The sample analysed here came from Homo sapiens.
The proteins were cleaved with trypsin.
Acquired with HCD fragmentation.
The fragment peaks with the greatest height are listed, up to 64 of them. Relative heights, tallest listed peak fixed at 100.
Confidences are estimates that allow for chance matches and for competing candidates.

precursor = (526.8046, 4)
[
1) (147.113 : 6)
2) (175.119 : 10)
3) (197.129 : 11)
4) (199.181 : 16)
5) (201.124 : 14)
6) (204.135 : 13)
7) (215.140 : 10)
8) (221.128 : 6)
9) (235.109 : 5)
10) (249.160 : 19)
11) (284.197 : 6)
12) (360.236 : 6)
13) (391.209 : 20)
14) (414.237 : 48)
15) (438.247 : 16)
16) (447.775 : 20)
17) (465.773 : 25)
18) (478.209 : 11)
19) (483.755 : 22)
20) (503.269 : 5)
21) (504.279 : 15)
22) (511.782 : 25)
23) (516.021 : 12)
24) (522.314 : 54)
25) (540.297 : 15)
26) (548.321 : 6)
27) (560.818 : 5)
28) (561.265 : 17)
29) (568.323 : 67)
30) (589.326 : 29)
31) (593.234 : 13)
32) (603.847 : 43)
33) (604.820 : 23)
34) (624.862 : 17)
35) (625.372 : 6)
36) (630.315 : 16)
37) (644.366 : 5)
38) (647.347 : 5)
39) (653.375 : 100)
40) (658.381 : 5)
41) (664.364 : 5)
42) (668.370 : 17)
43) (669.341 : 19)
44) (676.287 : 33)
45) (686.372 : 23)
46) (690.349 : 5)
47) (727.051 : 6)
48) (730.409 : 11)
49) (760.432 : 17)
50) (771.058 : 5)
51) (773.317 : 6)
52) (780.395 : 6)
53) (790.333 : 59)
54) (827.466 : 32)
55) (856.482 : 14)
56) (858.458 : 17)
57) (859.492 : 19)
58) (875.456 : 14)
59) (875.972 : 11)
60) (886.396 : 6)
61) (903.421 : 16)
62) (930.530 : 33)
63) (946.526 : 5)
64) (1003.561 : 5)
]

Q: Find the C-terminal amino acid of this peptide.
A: Lysine (K)

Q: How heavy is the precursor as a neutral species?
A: Mass (neutral) 2103.189 Da, computed as (m/z − 1.00728) × 4.

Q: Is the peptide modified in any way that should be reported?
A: No, none to report.

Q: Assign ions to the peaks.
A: y1 at 147.113, a2 at 199.181, y2 at 204.135, int. LGI at 284.197, y3 at 360.236, y7++ at 438.247, y8-NH3++ at 503.269, y8++ at 511.782, y9++ at 568.323, y10++ at 624.862, y11-H2O++ at 644.366, y11++ at 653.375, a6 at 658.381, b6-NH3 at 669.341, b6 at 686.372, b8 at 856.482, y7-NH3 at 858.458

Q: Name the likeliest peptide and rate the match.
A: IIKEDSLGILFPFRDRGK (high, 99%)

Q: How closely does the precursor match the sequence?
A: m/z (calc) = 526.8033; error = +2.5 ppm.

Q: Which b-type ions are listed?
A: b6 and b8.

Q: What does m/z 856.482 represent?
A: The signal at m/z 856.482 corresponds to b8, namely the first 8 residues (IIKEDSLG), charge 1+.